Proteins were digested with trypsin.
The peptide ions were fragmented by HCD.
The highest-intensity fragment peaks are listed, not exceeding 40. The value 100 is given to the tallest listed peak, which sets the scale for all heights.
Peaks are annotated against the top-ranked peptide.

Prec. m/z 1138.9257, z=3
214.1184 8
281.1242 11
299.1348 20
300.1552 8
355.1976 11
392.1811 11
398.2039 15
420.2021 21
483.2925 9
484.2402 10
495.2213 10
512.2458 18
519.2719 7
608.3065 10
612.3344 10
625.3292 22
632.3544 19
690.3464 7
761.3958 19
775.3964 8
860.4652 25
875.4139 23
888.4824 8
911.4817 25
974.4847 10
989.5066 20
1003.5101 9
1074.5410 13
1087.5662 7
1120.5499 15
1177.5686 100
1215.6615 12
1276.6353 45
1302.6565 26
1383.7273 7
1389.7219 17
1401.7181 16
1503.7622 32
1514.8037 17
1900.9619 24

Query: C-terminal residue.
Residue: arginine (R).

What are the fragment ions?
m/z 420.2021: y3 +NMR
m/z 519.2719: y4 +V
m/z 632.3544: y5 +L
m/z 761.3958: y6 +E
m/z 860.4652: y7 +V
m/z 989.5066: y8 +E
m/z 1120.5499: y9 +M
m/z 1177.5686: y10 +G
m/z 1276.6353: y11 +V
m/z 1389.7219: y12 +L
m/z 1503.7622: y13 +N
m/z 1900.9619: y17
m/z 300.1552: b3 +DAI
m/z 612.3344: b6 +KPS
m/z 911.4817: b9 +GLE
m/z 1074.5410: b10 +Y
m/z 1302.6565: b12 +LD
m/z 1401.7181: b13 +V
m/z 1514.8037: b14 +L
m/z 214.1184: NV internal
m/z 281.1242: PSN-H2O internal
m/z 299.1348: PSN internal
m/z 355.1976: PSGL internal
m/z 392.1811: YLD internal
m/z 398.2039: PSNV internal
m/z 484.2402: PSGLE internal
m/z 512.2458: PSNVN internal
m/z 625.3292: PSNVNL internal

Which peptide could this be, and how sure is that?
DAIKPSGLEYLDVLPSNVNLVGMEVELVNMR
Estimated probability: 99%

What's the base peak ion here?
The peak at m/z 1177.5686 belongs to y10, i.e. the last 10 residues (GMEVELVNMR), charge 1+.